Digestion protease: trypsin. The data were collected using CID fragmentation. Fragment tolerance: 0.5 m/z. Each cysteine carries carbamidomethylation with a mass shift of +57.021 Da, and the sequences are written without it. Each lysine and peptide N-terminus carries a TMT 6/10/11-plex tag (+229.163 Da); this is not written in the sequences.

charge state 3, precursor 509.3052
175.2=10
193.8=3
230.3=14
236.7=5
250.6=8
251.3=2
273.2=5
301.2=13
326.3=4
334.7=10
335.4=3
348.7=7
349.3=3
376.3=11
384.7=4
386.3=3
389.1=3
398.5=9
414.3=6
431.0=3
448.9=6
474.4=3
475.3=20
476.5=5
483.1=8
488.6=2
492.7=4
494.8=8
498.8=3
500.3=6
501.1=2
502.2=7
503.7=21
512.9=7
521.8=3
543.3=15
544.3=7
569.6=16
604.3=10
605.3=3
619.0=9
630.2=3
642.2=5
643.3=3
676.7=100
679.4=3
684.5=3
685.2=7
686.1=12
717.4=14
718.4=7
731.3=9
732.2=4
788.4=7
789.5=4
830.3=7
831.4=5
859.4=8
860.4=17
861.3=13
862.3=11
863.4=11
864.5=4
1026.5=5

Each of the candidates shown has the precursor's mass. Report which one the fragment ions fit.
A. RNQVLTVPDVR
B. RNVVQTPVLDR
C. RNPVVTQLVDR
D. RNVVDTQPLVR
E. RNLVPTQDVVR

Final answer: C, RNPVVTQLVDR. Matches (b and y ions) = 10 for A, 13 for B, 19 for C, 10 for D and 9 for E.

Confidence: 99%
Interpreted peaks: y1 at 175.2, b1 at 386.3, b5²⁺ at 398.5, b6²⁺ at 448.9, b2 at 500.3, b2 M+1 at 501.1, y4 at 502.2, b7²⁺ at 512.9, b8²⁺ at 569.6, b9²⁺ at 619.0, b10²⁺ at 676.7, b4-NH3 at 679.4, y6 at 731.3, y6 M+1 at 732.2, y7 at 830.3, y7 M+1 at 831.4, y9 at 1026.5